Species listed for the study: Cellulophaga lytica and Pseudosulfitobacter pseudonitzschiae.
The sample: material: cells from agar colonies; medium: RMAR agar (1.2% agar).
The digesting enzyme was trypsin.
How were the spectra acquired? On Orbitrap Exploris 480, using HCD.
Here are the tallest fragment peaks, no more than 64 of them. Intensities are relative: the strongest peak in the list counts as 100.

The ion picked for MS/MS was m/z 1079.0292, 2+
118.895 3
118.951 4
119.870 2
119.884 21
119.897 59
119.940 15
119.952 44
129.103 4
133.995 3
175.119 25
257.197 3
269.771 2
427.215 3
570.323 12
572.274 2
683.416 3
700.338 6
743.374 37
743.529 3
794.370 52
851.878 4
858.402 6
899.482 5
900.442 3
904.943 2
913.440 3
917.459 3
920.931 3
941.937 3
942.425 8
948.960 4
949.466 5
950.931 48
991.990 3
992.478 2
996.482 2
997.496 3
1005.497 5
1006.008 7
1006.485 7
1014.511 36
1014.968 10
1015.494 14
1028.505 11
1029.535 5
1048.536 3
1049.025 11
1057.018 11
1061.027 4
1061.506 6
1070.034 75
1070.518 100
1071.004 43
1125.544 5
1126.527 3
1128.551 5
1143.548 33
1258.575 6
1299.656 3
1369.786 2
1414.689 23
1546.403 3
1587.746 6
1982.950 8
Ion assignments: 1070.52: precursor-NH3²⁺, 1070.03: precursor-H2O²⁺, 794.37: y12²⁺, 950.93: y15²⁺, 743.37: y5, 1014.51: b9, 1143.55: b10, 175.12: y1, 1414.69: b12, 570.32: b5, 1014.97: y16²⁺, 1982.95: b16, 942.43: y15-NH3²⁺, 1006.49: y16-NH3²⁺, 1587.75: y12, 1258.58: y9, 858.40: y6, 1125.54: b10-H2O, 899.48: b8, 851.88: y13²⁺, 683.42: b6, 257.20: b2, 991.99: b16²⁺, 1299.66: b11, 997.50: b9-NH3, 941.94: y15-H2O²⁺, 1126.53: b10-NH3, 572.27: b10²⁺, 996.48: b9-H2O
Top hit: KKPTDLSEDERDYYLER
Chance of being right: 99%
Modifications: none | Molecular formula: C93H145N25O34 | Share of listed intensity explained: 62% | Bond coverage: 11 of 16 | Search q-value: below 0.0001 | Protein match: succinate dehydrogenase (Celly_1407, F0RHX0) | Organism: Cellulophaga lytica | Neutral mass: 2156.044 Da | Stretches of unproven order: P3-T4, S7-E8, Y13-E16